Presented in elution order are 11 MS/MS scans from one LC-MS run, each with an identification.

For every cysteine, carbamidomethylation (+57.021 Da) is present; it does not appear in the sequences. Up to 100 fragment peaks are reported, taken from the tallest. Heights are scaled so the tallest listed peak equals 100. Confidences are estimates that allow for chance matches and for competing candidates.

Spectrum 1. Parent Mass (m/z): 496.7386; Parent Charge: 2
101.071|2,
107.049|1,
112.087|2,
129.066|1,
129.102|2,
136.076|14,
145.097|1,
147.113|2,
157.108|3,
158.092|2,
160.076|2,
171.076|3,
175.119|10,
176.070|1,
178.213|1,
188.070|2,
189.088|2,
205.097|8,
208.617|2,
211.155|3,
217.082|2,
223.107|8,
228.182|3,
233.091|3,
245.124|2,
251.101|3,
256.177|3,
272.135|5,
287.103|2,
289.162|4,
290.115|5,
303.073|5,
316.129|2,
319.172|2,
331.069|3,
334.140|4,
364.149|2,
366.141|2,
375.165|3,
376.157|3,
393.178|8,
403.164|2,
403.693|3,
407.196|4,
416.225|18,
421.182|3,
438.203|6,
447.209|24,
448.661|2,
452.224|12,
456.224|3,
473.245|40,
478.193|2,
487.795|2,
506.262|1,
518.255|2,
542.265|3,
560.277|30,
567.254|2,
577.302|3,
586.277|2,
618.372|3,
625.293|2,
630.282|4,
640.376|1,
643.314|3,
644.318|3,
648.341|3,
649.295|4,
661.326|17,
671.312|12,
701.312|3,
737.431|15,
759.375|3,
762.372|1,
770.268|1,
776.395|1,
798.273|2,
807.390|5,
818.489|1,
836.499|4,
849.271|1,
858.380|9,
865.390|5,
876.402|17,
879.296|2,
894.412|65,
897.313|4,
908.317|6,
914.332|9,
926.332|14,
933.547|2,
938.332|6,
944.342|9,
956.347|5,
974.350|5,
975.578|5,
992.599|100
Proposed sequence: TDQAAVMEK
Assignment confidence: 90%
Labelled peaks: y1 147.113, y3 407.196, y4 506.262, y5 577.302, y6 648.341, y7 776.395, b2 217.082, b6 586.277, y1-H2O 129.102, y4-NH3^2 245.124, y5-NH3 560.277, y7-NH3 759.375, a2 189.088, Imm-Q 101.071

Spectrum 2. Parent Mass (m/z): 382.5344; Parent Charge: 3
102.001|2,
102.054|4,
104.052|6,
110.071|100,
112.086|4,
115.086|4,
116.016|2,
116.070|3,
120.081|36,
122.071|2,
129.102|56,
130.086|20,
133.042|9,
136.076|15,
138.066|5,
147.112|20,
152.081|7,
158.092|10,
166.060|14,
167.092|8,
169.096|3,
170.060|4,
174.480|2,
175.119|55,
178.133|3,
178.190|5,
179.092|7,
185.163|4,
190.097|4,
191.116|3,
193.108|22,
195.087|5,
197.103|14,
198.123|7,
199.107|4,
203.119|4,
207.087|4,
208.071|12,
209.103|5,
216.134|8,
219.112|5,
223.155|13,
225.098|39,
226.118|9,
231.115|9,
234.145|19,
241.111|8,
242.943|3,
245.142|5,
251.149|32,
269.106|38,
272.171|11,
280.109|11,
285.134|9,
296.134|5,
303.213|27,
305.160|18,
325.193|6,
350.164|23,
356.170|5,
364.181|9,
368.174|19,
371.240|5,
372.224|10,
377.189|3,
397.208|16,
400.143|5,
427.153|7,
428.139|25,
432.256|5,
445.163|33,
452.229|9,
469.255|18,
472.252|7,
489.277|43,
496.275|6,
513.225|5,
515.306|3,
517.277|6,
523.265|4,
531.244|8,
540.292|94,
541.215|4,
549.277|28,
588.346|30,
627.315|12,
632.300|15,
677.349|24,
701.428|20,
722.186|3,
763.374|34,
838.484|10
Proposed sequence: CFHLVGEKR
Assignment confidence: 99%
Labelled peaks: y1 175.119, y2 303.213, y3 432.256, y4 489.277, y4^2 245.142, y5 588.346, y6 701.428, y7 838.484, b3 445.163, y1-NH3 158.092, y4-NH3 472.252, b3-H2O 427.153, a1 133.042, a2 280.109, Imm-E 102.054, Imm-H 110.071, Imm-R-NH3 112.086, Imm-F 120.081

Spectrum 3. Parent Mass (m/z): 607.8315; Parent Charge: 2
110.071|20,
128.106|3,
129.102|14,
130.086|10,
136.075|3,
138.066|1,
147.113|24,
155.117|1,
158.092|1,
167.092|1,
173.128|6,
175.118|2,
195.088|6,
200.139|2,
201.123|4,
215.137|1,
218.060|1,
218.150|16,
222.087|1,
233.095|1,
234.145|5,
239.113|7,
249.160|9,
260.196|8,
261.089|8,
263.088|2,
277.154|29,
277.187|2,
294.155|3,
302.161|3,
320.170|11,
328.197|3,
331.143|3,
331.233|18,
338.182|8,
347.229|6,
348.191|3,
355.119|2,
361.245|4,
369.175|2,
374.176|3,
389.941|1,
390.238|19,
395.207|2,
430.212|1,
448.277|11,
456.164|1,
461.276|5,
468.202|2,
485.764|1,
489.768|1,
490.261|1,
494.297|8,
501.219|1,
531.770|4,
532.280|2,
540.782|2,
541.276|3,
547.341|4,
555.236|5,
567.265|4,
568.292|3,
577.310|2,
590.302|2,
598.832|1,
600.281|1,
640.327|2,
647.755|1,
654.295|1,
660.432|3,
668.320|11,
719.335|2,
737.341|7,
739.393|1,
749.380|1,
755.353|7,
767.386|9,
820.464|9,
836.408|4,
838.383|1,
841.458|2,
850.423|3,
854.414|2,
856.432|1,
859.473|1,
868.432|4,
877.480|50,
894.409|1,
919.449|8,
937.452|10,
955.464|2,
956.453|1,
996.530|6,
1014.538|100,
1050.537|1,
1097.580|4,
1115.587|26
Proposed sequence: VTHGCIVSTIK
Assignment confidence: 99%
Labelled peaks: y1 147.113, y2 260.196, y3 361.245, y4 448.277, y5 547.341, y6 660.432, y7 820.464, y8 877.480, y9 1014.538, y10 1115.587, b2 201.123, b3 338.182, b4 395.207, b5 555.236, b6 668.320, b7 767.386, b8 854.414, b9 955.464, y1-H2O 129.102, y1-NH3 130.086, y8-H2O 859.473, y9-H2O 996.530, y10-H2O 1097.580, b3-H2O 320.170, b7-H2O 749.380, b8-H2O 836.408, b9-H2O 937.452, b10-H2O 1050.537, a2 173.128, a6 640.327, a7 739.393, prec-H2O^2 598.832, HG-CO internal 167.092, HG internal 195.088, TI internal 215.137, GC internal 218.060, TH internal 239.113, GCI internal 331.143, HGC internal 355.119, GCIV internal 430.212, THGC internal 456.164, HGCI internal 468.202, Imm-H 110.071

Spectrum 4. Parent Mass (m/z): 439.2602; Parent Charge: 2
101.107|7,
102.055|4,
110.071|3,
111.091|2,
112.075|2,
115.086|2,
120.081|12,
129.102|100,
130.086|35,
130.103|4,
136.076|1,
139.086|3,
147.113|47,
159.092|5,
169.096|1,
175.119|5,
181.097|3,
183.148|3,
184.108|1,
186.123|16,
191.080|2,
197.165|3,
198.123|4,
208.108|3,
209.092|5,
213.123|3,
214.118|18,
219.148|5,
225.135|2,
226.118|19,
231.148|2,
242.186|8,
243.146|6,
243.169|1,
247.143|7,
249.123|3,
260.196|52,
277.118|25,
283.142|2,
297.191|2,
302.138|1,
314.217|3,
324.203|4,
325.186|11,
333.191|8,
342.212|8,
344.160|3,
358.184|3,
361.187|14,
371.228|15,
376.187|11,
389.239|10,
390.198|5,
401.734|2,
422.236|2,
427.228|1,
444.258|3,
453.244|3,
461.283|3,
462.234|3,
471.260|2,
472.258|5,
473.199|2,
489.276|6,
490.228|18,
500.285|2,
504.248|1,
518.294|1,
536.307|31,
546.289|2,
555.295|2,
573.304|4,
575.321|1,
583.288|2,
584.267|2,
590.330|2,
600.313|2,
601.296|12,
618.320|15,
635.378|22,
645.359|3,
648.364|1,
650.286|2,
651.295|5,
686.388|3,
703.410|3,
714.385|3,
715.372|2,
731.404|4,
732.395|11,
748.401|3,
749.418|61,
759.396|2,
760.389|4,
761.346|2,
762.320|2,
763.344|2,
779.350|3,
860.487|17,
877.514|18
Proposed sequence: KNVFELK
Assignment confidence: 99%
Labelled peaks: y1 147.113, y2 260.196, y3 389.239, y4 536.307, y5 635.378, y6 749.418, b2 243.146, b3 342.212, b4 489.276, b5 618.320, b6 731.404, y1-H2O 129.102, y1-NH3 130.086, y2-H2O 242.186, y2-NH3 243.169, y3-H2O 371.228, y4-H2O 518.294, y6-NH3 732.395, b2-H2O 225.135, b2-NH3 226.118, b3-H2O 324.203, b3-NH3 325.186, b4-NH3 472.258, b5-H2O 600.313, b5-NH3 601.296, b6-NH3 714.385, a1 101.107, a3 314.217, a4 461.283, a5 590.330, a6 703.410, prec 877.514, NV-CO internal 186.123, NV internal 214.118, VF-CO internal 219.148, VF internal 247.143, FE-CO internal 249.123, FE internal 277.118, NVF internal 361.187, VFE internal 376.187, NVFE internal 490.228, Imm-E 102.055, Imm-F 120.081

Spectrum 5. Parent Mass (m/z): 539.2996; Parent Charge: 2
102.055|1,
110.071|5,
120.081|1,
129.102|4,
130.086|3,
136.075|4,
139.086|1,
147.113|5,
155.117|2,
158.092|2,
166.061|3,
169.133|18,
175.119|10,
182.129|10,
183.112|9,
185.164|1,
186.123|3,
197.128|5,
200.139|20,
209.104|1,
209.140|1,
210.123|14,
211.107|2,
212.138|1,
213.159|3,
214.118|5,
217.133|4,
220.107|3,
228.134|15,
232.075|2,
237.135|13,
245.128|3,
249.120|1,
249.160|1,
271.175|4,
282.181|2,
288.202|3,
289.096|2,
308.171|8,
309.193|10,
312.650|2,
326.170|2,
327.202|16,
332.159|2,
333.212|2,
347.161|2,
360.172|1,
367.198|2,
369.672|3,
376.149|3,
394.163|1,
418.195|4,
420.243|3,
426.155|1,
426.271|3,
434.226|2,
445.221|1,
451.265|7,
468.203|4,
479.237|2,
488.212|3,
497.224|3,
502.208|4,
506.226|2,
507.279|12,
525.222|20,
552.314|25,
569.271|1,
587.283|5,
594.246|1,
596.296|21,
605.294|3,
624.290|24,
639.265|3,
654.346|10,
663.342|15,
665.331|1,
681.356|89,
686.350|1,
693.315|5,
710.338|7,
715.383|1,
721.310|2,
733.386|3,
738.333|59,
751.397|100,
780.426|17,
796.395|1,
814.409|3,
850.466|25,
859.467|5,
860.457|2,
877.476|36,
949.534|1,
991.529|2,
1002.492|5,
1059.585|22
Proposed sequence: QVVPFSSSVK
Assignment confidence: 99%
Labelled peaks: y1 147.113, y3 333.212, y4 420.243, y5 507.279, y6 654.346, y7 751.397, y8 850.466, y9 949.534, b2 228.134, b3 327.202, y1-H2O 129.102, y1-NH3 130.086, y7-H2O 733.386, y7-H2O^2 367.198, b2-H2O 210.123, b2-NH3 211.107, b3-H2O 309.193, b8-H2O 814.409, a2 200.139, PFS internal 332.159, PFSSS internal 506.226, PFSSSV internal 605.294, Imm-F 120.081

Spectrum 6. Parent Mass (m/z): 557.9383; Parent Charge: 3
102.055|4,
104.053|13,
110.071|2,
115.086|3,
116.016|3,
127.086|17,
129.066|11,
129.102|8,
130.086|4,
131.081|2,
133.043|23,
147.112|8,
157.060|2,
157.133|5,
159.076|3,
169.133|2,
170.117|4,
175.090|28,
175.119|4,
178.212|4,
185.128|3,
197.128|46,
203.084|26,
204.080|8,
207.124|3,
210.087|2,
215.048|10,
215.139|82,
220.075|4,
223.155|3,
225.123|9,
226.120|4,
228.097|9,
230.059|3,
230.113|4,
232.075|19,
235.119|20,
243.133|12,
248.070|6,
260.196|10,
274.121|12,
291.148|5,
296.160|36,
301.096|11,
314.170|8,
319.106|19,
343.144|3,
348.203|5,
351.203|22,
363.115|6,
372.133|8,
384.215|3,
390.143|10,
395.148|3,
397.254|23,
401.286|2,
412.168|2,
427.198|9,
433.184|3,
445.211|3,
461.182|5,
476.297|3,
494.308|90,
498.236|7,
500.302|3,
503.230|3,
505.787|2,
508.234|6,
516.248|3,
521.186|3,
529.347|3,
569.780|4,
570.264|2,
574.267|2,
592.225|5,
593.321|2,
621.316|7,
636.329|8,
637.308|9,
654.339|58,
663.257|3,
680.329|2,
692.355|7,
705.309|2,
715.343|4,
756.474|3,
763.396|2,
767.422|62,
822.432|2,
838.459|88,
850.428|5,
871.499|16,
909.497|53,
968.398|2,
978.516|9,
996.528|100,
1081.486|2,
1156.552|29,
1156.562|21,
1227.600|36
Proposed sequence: EIAMACSAALCPHLK
Assignment confidence: 99%
Labelled peaks: y1 147.112, y2 260.196, y3 397.254, y4 494.308, y5 654.339, y6 767.422, y6^2 384.215, y7 838.459, y8 909.497, y9 996.528, y10 1156.562, y11 1227.600, y13^2 715.343, b2 243.133, b3 314.170, b4 445.211, b5 516.248, y1-H2O 129.102, y1-NH3 130.086, y4-H2O 476.297, y5-NH3 637.308, y9-H2O 978.516, y10-H2O^2 569.780, y10-NH3^2 570.264, b2-H2O 225.123, b3-H2O 296.160, b4-H2O 427.198, b5-H2O 498.236, a1 102.055, a2 215.139, SA-CO internal 131.081, IA-CO internal 157.133, SA internal 159.076, AM-CO internal 175.090, IA internal 185.128, AM internal 203.084, AC-CO internal 204.080, PH-CO internal 207.124, CS-CO internal 220.075, CS-H2O internal 230.059, SAA internal 230.113, AC internal 232.075, PH internal 235.119, CS internal 248.070, LC internal 274.121, ACS-H2O internal 301.096, ACS internal 319.106, PHL internal 348.203, MAC internal 363.115, ACSA internal 390.143, CPH internal 395.148, LCPH internal 508.234, Imm-M 104.053, Imm-H 110.071, Imm-C(cam) 133.043

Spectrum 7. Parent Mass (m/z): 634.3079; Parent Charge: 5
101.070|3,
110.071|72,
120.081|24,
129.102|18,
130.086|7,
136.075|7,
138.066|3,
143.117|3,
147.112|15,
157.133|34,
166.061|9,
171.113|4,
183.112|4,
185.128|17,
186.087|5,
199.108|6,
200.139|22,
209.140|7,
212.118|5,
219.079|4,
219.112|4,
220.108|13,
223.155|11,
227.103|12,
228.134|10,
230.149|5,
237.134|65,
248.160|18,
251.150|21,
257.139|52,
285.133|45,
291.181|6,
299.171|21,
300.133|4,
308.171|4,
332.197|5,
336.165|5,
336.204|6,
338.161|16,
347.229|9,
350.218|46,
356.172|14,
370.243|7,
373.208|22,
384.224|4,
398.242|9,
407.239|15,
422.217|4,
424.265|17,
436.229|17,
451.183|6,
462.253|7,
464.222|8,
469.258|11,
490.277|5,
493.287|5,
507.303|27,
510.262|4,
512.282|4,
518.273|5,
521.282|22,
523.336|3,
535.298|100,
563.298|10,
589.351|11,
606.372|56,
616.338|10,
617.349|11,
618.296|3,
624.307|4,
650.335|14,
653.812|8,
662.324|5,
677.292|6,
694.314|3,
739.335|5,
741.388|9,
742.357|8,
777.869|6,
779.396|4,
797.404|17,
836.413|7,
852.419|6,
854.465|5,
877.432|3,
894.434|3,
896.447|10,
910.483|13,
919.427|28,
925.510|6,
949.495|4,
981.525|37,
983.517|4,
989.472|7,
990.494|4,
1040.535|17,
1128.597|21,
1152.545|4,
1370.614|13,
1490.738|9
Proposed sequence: ALEEKPNNPEFSSGLAIAM(ox)YHLDNHPEK
Assignment confidence: 90%
Labelled peaks: y1 147.112, y3 373.208, y4 510.262, y5 624.307, y6 739.335, y7 852.419, y8 989.472, y9 1152.545, y11 1370.614, y12^2 742.357, y13^2 777.869, b2 185.128, b8 896.447, y1-H2O 129.102, y1-NH3 130.086, y11-NH3^2 677.292, y13-CH4SO 1490.738, a2 157.133, EFSS internal 451.183, Imm-H 110.071, Imm-F 120.081, Imm-Y 136.075

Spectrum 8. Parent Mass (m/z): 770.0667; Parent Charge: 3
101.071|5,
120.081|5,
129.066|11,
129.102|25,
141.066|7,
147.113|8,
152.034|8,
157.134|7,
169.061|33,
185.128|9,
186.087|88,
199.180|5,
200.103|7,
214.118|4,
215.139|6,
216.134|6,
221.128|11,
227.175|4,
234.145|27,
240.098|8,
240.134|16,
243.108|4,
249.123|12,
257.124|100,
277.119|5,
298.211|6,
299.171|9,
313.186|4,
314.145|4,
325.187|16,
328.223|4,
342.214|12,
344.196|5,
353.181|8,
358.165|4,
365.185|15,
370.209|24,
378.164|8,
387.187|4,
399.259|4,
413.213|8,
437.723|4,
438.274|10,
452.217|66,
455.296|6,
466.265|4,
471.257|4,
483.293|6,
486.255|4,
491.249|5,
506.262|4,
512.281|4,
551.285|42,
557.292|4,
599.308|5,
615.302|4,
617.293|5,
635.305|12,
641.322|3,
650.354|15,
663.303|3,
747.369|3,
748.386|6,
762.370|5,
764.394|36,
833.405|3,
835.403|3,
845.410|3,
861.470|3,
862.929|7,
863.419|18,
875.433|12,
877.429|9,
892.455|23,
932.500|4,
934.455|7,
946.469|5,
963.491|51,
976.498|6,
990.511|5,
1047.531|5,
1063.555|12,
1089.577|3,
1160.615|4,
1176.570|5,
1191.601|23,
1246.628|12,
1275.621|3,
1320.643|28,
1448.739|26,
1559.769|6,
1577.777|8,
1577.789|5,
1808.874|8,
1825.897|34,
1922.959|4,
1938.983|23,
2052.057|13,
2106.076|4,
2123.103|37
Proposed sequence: GQALITFEKEEVAQNVVSMSK
Assignment confidence: 99%
Labelled peaks: y1 147.113, y2 234.145, y3 365.185, y4 452.217, y5 551.285, y6 650.354, y7 764.394, y8 892.455, y9 963.491, y11 1191.601, y12 1320.643, y13 1448.739, y14 1577.789, y15^2 862.929, y16 1825.897, y17 1938.983, y18 2052.057, y19 2123.103, b2 186.087, b3 257.124, b4 370.209, b5 483.293, b11 1246.628, y1-H2O 129.102, y2-H2O 216.134, y7-NH3 747.369, y8-NH3 875.433, y8-H2O^2 437.723, y9-NH3 946.469, y14-H2O 1559.769, y16-NH3 1808.874, y19-NH3 2106.076, b2-NH3 169.061, b3-NH3 240.098, b4-NH3 353.181, b5-NH3 466.265, b11-NH3^2 615.302, a4 342.214, a5 455.296, AL-CO internal 157.134, AL internal 185.128, LI-CO internal 199.180, QA internal 200.103, NV internal 214.118, IT internal 215.139, TF-CO internal 221.128, LI internal 227.175, QN internal 243.108, TF internal 249.123, FE internal 277.119, ALI internal 298.211, VAQ internal 299.171, QAL internal 313.186, AQN internal 314.145, LIT internal 328.223, TFE internal 378.164, EKE internal 387.187, ALIT internal 399.259, VAQN internal 413.213, KEEV internal 486.255, ITFE internal 491.249, TFEK internal 506.262, Imm-Q 101.071, Imm-F 120.081

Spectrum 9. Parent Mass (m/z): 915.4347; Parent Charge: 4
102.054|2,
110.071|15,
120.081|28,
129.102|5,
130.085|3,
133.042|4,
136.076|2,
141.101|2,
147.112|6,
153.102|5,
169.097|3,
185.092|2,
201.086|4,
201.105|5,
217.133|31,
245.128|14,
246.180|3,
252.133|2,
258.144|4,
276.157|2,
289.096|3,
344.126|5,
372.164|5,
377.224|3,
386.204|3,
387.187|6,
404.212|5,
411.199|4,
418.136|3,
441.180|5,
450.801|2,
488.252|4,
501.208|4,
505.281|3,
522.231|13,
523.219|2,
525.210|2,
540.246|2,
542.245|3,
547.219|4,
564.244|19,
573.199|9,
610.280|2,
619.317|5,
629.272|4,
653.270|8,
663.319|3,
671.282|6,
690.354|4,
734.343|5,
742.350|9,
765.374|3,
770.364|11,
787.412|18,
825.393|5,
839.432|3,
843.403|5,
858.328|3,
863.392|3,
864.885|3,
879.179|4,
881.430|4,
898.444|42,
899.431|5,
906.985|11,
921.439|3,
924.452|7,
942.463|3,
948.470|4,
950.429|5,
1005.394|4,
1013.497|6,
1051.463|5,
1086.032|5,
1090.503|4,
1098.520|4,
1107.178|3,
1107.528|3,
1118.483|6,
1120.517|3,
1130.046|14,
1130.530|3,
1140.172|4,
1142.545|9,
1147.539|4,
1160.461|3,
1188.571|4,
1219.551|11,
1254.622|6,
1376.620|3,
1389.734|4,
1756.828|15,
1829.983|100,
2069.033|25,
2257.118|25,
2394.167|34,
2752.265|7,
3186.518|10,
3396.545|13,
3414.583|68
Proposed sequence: FPPMDNDSTFLHSTPERPGILSPATSEAVCQEK
Assignment confidence: 99%
Labelled peaks: y1 147.112, y2 276.157, y3 404.212, y4 564.244, y5 663.319, y6 734.343, y7 863.392, y8 950.429, y9 1051.463, y11 1219.551, y11^2 610.280, y19 2069.033, y19^3 690.354, y21 2257.118, y22 2394.167, y29 3186.518, y31 3414.583, b2 245.128, b9 1005.394, b20^2 1120.517, b32^2 1756.828, y1-H2O 129.102, y1-NH3 130.085, y2-H2O 258.144, y3-H2O 386.204, y3-NH3 387.187, y4-NH3 547.219, y22-H2O^2 1188.571, y31-H2O 3396.545, a2 217.133, PA-CO internal 141.101, PA internal 169.097, SP internal 185.092, EA internal 201.086, CQ internal 289.096, PMD internal 344.126, CQE internal 418.136, PPMD internal 441.180, PMDND internal 573.199, Imm-E 102.054, Imm-H 110.071, Imm-F 120.081, Imm-C(cam) 133.042

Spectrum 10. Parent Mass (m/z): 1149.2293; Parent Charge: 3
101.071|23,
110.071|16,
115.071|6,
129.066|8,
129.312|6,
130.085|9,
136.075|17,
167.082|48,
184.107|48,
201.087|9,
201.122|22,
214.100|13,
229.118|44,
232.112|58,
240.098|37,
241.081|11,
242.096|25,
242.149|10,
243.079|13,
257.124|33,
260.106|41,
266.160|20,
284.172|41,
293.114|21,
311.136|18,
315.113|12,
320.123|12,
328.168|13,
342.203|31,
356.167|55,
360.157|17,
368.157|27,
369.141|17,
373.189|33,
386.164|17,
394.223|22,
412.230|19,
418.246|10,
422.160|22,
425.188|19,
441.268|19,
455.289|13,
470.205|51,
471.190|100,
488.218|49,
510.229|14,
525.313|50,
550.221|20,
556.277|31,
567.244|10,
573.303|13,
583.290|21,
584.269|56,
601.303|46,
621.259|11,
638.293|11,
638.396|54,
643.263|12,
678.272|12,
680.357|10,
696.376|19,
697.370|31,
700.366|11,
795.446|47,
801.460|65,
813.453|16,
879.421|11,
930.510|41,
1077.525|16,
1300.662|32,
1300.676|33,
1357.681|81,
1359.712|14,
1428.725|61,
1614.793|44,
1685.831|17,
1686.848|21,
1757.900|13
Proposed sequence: QMLDILVYEEQQQAAAGEAGPCLEYLLQHK
Assignment confidence: 99%
Labelled peaks: y2 284.172, y3 412.230, y4 525.313, y5 638.396, y6 801.460, y7 930.510, y10 1300.676, y11 1357.681, y12 1428.725, y14 1614.793, y15 1685.831, b2 260.106, b3 373.189, b4 488.218, b5 601.303, b7 813.453, y1-NH3 130.085, y2-H2O 266.160, y3-H2O 394.223, b2-H2O 242.096, b2-NH3 243.079, b3-NH3 356.167, b4-H2O 470.205, b4-NH3 471.190, b5-H2O 583.290, b5-NH3 584.269, b6-H2O 696.376, b7-H2O 795.446, a1 101.071, a2 232.112, a5 573.303, AG internal 129.066, EA internal 201.087, LD-CO internal 201.122, LD internal 229.118, LQ internal 242.149, QQ internal 257.124, YE internal 293.114, GPC internal 315.113, LDI internal 342.203, MLD internal 360.157, EQQ-H2O internal 368.157, EQQ internal 386.164, DILV internal 441.268, LDIL internal 455.289, Imm-H 110.071, Imm-Y 136.075, y15 13C 1686.848

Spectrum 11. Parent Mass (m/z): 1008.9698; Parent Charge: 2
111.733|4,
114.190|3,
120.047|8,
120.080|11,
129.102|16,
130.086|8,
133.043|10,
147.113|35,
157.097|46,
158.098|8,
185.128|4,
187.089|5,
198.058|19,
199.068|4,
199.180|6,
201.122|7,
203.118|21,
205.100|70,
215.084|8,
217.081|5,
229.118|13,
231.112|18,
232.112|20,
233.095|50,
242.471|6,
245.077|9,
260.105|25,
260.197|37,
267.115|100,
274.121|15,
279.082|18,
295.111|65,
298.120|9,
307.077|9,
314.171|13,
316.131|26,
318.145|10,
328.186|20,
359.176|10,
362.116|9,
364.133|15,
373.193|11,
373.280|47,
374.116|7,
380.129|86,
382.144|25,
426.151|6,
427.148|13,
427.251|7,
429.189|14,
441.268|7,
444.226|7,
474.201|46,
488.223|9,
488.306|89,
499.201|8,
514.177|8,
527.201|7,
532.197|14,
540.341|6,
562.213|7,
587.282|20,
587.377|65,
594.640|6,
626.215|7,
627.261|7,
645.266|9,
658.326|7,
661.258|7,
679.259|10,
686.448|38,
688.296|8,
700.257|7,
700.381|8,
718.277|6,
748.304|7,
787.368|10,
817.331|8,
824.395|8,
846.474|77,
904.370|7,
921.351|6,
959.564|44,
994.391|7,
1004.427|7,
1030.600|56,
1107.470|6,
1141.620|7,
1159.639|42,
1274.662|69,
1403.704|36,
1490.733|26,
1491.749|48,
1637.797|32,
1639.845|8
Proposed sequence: TMM(ox)FSEDEALCVVDLLK
Assignment confidence: 99%
Labelled peaks: y1 147.113, y2 260.197, y3 373.280, y4 488.306, y5 587.377, y6 686.448, y7 846.474, y8 959.564, y9 1030.600, y10 1159.639, y11 1274.662, y12 1403.704, y13 1490.733, y14 1637.797, b2 233.095, b3 380.129, b4 527.201, y1-H2O 129.102, y1-NH3 130.086, y10-H2O 1141.620, b2-H2O 215.084, b3-CH4SO 316.131, b3-H2O 362.116, b10-CH4SO 1107.470, a2 205.100, a4 499.201, AL internal 185.128, DL-CO internal 201.122, SE internal 217.081, DL internal 229.118, CV-CO internal 232.112, ED internal 245.077, CV internal 260.105, M(ox)F-CO internal 267.115, LC internal 274.121, MM(ox) internal 279.082, M(ox)F internal 295.111, EAL internal 314.171, VDL internal 328.186, CVV internal 359.176, M(ox)FS-H2O internal 364.133, EDE internal 374.116, M(ox)FS internal 382.144, MM(ox)F internal 426.151, VVDL internal 427.251, VDLL internal 441.268, ALCV internal 444.226, EALC internal 474.201, Imm-F 120.080, Imm-C(cam) 133.043

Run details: The study provides deep proteomes of cell line models used in SARS-CoV-2 research (Calu-3, Caco-2, ACE2-transfected A549, Vero E6) and follows proteome changes upon SARS-CoV-2 infection of Vero E6 cells. It also builds spectral libraries for DIA and PRM assays of viral proteins. The sample: material: cells. enzyme=trypsin. The peptides were measured on Orbitrap Fusion Lumos.